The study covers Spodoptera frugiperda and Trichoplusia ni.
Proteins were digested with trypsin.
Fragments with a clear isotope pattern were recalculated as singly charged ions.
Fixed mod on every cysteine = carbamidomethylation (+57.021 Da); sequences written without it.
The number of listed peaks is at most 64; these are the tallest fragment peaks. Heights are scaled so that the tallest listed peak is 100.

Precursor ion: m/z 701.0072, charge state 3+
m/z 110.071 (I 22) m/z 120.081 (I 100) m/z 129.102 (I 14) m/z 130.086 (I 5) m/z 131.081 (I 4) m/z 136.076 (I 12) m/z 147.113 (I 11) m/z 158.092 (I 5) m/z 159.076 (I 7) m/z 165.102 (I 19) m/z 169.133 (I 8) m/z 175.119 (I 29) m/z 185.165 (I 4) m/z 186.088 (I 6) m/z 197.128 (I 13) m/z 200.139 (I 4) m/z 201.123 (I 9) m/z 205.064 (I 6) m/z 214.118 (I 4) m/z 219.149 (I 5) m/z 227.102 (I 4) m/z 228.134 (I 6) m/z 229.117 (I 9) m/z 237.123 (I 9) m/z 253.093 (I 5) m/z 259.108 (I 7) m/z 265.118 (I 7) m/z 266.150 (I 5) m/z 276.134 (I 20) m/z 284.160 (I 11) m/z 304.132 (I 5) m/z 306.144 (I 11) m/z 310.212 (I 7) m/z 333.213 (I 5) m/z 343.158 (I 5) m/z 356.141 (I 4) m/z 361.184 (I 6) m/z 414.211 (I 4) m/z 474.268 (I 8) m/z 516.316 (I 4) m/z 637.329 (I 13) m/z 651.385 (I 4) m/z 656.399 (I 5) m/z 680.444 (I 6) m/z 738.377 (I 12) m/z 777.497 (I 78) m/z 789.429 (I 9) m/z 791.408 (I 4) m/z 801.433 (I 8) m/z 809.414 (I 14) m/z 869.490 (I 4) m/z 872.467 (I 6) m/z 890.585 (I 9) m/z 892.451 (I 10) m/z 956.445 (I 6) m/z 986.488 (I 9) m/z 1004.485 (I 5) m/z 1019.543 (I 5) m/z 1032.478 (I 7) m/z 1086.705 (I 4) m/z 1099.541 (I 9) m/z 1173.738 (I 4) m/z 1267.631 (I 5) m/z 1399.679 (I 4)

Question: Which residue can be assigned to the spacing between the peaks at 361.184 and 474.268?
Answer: The two peaks differ by 113.084; this matches leucine or isoleucine (L/I), residue mass 113.084.

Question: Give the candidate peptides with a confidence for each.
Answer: TGFVVEHDFIM[Oxidation]ATYLADR
Conf.: 99%

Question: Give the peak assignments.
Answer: 175.119 [y1] | 361.184 [y3] | 474.268 [y4] | 637.329 [y5] | 738.377 [y6] | 809.414 [y7] | 956.445 [y8] | 159.076 [b2] | 306.144 [b3] | 1032.478 [b9] | 158.092 [y1-NH3] | 791.408 [y7-H2O] | 892.451 [y8-CH4SO] | 1267.631 [y11-CH4SO] | 131.081 [a2] | 1004.485 [a9] | 201.123 [int(VE-CO)] | 229.117 [int(VE)] | 237.123 [int(TY-CO)] | 253.093 [int(HD)] | 265.118 [int(TY)] | 110.071 [imm H] | 120.081 [imm F] | 136.076 [imm Y]

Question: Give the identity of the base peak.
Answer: Ion imm F is the peak at m/z 120.081: the immonium ion of phenylalanine.

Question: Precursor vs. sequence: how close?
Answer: By calculation the m/z is 701.0068, which means an error of +0.5 ppm.

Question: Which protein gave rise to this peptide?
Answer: SFRICE_009150 (SFRICE_009150, A0A2H1WUW8, Spodoptera frugiperda), residues 555 to 572 (other genes whose proteins hold it: 2).

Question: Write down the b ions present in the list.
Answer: b2, b3 and b9.